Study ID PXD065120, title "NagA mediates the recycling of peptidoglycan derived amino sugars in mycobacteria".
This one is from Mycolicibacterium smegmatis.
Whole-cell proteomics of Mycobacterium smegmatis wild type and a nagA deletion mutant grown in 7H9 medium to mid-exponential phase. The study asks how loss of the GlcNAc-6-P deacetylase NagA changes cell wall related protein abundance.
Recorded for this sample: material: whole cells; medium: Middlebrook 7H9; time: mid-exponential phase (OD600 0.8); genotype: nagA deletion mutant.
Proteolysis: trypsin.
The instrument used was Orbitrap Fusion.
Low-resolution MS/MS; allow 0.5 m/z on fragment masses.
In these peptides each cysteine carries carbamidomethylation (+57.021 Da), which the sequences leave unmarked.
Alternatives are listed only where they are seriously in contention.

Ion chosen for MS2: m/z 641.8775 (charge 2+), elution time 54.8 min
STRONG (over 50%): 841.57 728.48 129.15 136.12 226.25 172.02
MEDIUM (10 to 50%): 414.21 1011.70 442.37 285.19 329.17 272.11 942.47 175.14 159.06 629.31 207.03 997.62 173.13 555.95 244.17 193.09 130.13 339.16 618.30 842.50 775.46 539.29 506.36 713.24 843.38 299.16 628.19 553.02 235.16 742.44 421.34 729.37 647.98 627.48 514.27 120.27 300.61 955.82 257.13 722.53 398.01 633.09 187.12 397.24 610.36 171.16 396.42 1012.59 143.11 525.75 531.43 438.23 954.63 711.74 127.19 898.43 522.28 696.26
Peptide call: SGLALPARWRR, probability 95%
Modified residues: none | Elemental formula: C57H95N21O13 | Calculated monoisotopic mass: 1281.7418 Da | Precursor mass error: -1.1 ppm | Matched intensity: 22% | Bonds covered: 5 of 10 | Neutral mass: 1281.740 Da
Assigned peaks:
| m/z | ion |
|---|---|
| 127.19 | b2-H2O+ |
| 159.06 | immonium W |
| 175.14 | y1+ |
| 329.17 | b4+ |
| 421.34 | y6++ |
| 442.37 | b5+ |
| 539.29 | b6+ |
| 610.36 | b7+ |
| 633.09 | parent-H2O++ |
| 841.57 | y6+ |
| 842.50 | y6+ iso1 |
| 954.63 | y7+ |